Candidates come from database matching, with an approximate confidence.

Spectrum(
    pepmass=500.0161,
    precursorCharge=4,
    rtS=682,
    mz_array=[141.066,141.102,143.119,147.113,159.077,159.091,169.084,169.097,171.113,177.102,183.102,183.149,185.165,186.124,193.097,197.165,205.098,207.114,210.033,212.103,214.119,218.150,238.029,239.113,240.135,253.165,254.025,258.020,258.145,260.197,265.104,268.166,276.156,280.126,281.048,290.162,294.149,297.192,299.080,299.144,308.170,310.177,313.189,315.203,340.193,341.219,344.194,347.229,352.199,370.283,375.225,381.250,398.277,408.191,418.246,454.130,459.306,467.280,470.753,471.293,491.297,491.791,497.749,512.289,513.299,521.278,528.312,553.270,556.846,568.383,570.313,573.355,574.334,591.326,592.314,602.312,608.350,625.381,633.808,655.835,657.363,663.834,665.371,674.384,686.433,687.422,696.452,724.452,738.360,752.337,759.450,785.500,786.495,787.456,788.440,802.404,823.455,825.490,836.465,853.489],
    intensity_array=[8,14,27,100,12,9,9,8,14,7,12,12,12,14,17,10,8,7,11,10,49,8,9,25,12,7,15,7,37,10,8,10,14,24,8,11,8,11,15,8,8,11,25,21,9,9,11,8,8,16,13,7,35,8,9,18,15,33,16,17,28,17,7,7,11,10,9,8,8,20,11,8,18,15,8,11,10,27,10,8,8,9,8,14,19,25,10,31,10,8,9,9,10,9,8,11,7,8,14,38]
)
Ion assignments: 147.113 = y1; 294.149 = y2; 408.191 = y3; 521.278 = y4; 592.314 = y5; 497.749 = y9 2+; 633.808 = y12 2+; 398.277 = b4; 568.383 = b6; 344.194 = y3-CH4SO; 528.312 = y5-CH4SO; 665.371 = y6-CH4SO; 553.270 = y10-NH3 2+; 141.102 = b3-H2O 2+; 381.250 = b4-NH3; 370.283 = a4
Likeliest peptide: KVAVIGYGSQGHAHALNM(ox)K
Confidence in the match: very strong
PTMs: oxidation on M18 | Precursor error: +2.0 ppm | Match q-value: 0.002 | Protein: Ketol-acid reductoisomerase (NADP(+)) (ilvC, A0A0K2G8M2) | Position in protein: 18-36 | Species: Nitrospira moscoviensis | Observed mass: 1996.035 Da

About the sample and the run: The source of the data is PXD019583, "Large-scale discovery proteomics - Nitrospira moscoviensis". organism=Nitrospira moscoviensis. Deep discovery proteomics of the nitrite-oxidizing bacterium Nitrospira moscoviensis grown on nitrite in a membrane bioreactor, to confirm expression of a genome-scale metabolic model. A soluble/whole-cell protein digest was split into 8 high pH reversed-phase fractions, and a membrane protein fraction was digested with five protease schemes; each was injected in duplicate. Experimental condition: strain: M-1; genome: NZ_CP011801.1; material: cells; medium: NOB mineral salts medium with nitrite; setting: membrane bioreactor, steady state; extract: membrane protein fraction (DDM solubilised). Protease for the digest: trypsin. MS/MS acquired on Q Exactive.